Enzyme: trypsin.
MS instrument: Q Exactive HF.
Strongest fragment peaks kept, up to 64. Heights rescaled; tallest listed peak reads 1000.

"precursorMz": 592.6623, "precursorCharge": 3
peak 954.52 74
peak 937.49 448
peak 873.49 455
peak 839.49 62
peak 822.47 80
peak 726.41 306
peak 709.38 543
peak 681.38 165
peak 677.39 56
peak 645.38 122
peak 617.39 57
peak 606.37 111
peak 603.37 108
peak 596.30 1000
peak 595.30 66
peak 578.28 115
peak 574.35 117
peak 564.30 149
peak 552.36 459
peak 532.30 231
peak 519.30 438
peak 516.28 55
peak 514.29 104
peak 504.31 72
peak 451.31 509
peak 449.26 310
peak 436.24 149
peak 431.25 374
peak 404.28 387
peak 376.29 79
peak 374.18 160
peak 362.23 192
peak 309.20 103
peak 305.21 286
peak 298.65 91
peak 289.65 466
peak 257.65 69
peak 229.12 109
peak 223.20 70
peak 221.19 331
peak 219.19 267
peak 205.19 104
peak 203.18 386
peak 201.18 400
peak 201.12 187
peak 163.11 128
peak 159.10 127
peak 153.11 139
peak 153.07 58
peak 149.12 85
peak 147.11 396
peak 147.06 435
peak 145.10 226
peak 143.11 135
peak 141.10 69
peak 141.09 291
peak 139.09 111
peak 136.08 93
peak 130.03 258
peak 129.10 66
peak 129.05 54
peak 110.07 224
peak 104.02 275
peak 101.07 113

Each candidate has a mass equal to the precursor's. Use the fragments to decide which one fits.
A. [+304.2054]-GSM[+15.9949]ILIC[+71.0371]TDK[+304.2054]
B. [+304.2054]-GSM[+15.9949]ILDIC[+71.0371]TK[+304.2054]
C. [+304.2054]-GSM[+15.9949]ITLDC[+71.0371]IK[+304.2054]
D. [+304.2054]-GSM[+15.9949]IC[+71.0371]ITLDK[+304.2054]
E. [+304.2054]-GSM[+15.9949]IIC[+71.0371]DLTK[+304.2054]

B, namely [+304.2054]-GSM[+15.9949]ILDIC[+71.0371]TK[+304.2054]. Tally of matched b and y ions: 7 for A, 11 for B, 5 for C, 5 for D and 8 for E.

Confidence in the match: 0.90
Explained peaks:
| m/z | ion |
|---|---|
| 362.23 | b1 |
| 431.25 | b2-H2O |
| 449.26 | b2 |
| 451.31 | y1 |
| 532.30 | b3-CH4SO |
| 552.36 | y2 |
| 578.28 | b3-H2O |
| 596.30 | b3 |
| 645.38 | b4-CH4SO |
| 681.38 | a4 |
| 709.38 | b4 |
| 726.41 | y3 |
| 822.47 | b5 |
| 839.49 | y4 |
| 873.49 | b6-CH4SO |
| 937.49 | b6 |
| 954.52 | y5 |